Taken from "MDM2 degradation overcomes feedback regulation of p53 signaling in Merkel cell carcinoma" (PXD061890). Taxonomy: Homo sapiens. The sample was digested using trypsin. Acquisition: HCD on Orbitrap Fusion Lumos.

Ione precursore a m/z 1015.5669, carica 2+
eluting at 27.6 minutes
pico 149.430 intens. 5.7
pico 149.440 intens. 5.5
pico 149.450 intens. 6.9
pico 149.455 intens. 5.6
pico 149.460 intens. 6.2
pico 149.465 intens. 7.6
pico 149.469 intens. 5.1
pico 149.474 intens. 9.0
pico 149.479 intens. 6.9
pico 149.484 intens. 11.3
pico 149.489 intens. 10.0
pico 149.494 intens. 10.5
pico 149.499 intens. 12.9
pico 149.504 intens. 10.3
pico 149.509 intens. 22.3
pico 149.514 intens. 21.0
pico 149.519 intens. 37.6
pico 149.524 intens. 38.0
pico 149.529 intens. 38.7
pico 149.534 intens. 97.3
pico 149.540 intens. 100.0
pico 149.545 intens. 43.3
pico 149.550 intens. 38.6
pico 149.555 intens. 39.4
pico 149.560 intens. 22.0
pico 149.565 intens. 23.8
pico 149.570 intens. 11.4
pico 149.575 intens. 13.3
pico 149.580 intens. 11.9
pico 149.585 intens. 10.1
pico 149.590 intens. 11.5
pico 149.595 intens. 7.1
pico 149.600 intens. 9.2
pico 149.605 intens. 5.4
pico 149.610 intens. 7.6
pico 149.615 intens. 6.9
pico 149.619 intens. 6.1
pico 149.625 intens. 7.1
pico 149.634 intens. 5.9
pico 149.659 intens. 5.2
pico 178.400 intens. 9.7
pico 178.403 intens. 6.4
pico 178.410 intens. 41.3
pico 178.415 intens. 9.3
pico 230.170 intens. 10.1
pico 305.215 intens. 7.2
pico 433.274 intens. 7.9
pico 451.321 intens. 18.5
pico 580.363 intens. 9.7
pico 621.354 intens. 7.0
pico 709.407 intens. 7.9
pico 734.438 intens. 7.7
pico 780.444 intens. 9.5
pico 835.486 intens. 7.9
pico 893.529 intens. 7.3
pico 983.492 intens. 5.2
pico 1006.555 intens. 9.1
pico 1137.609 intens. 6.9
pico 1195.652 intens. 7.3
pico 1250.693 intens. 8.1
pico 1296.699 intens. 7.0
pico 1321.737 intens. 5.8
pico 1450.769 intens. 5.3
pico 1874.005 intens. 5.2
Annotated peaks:
- y(1), 451.321
- y(2), 580.363
- y(3), 709.407
- y(4), 780.444
- y(5), 893.529
- y(8), 1195.652
- y(9), 1296.699
- b(1), 433.274
- b(3), 621.354
- b(4), 734.438
- b(5), 835.486
- b(8), 1137.609
- b(9), 1250.693
- b(10), 1321.737
- b(11), 1450.769
- precursor-H2O++, 1006.555
- tag ion, 305.215
Match: (tmtpro)-QTSLTSSQLAEEK(tmtpro)
How sure: good, 90%
Modifications: a TMTpro tag on the N-terminus and a TMTpro tag on K13; Theoretical neutral mass: 2029.1188 Da; Error: +0.2 ppm; Matched intensity: 14%; Backbone bonds with an ion: 9 of 12